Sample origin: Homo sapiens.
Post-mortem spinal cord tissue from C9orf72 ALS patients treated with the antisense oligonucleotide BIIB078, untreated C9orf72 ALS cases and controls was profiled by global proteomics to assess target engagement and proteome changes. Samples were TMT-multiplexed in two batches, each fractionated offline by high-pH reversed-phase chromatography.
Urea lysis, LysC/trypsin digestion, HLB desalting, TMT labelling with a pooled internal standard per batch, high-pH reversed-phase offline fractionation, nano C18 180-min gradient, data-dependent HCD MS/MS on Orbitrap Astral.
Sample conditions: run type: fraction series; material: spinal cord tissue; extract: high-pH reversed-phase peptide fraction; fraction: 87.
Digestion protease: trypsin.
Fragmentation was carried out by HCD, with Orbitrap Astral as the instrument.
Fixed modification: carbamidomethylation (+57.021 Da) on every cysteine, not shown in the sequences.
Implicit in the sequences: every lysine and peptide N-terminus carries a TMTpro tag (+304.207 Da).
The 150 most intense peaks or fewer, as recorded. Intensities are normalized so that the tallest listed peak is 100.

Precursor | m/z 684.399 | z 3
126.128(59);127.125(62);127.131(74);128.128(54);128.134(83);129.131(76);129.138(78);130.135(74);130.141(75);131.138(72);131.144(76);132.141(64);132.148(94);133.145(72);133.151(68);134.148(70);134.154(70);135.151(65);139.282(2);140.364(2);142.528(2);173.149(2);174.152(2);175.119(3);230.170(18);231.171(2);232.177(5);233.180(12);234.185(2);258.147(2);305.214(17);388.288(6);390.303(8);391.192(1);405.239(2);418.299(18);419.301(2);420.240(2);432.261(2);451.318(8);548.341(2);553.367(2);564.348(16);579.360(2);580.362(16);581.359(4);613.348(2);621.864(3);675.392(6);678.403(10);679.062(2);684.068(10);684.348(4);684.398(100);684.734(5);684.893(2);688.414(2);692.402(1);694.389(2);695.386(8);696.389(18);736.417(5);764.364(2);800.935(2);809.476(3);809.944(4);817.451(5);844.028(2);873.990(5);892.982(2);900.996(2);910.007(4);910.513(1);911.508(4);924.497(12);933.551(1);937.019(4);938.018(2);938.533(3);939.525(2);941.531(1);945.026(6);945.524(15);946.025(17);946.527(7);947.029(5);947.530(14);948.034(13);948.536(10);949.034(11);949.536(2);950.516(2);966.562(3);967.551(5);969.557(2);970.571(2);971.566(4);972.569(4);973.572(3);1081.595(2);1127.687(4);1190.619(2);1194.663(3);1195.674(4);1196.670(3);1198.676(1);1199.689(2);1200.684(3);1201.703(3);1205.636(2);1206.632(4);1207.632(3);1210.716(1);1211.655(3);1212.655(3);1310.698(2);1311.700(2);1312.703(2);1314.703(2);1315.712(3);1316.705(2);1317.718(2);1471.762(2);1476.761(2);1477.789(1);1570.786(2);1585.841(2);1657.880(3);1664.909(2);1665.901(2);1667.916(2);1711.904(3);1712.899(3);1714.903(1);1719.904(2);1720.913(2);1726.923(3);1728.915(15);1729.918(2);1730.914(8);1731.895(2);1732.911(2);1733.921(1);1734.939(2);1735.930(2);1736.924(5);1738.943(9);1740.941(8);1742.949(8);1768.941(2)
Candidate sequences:
#1 LYDLDKDEK: near certain
Chemical formula: C74[13C]21H154N14[15N]6O28
Bond coverage: 7 of 8
Source protein: Calcineurin B homologous protein 1 (CHP1, Q99653)
Location: 121-129
Precursor neutral mass: 2050.175 Da
Order not shown by the fragments: Y2-D3
Explained peaks:
  126.128 reporter ion
  127.125 reporter ion
  127.131 reporter ion
  128.128 reporter ion
  128.134 reporter ion
  129.131 reporter ion
  129.138 reporter ion
  130.135 reporter ion
  130.141 reporter ion
  131.138 reporter ion
  131.144 reporter ion
  132.141 reporter ion
  132.148 reporter ion
  133.145 reporter ion
  133.151 reporter ion
  134.148 reporter ion
  134.154 reporter ion
  135.151 reporter ion
  305.214 tag ion
  390.303 a1+
  418.299 b1+
  419.301 b1+ isotope
  451.318 y1+
  553.367 a2+
  564.348 y4++
  580.362 y2+
  613.348 y5-NH3++
  621.864 y5++
  678.403 y6++
  684.398 prec+++
  684.734 prec+++ isotope
  695.386 y3+
  696.389 b3+
  736.417 b7++
  800.935 b8++
  809.476 b4+
  817.451 y8++
  924.497 b5+
  1127.687 y4+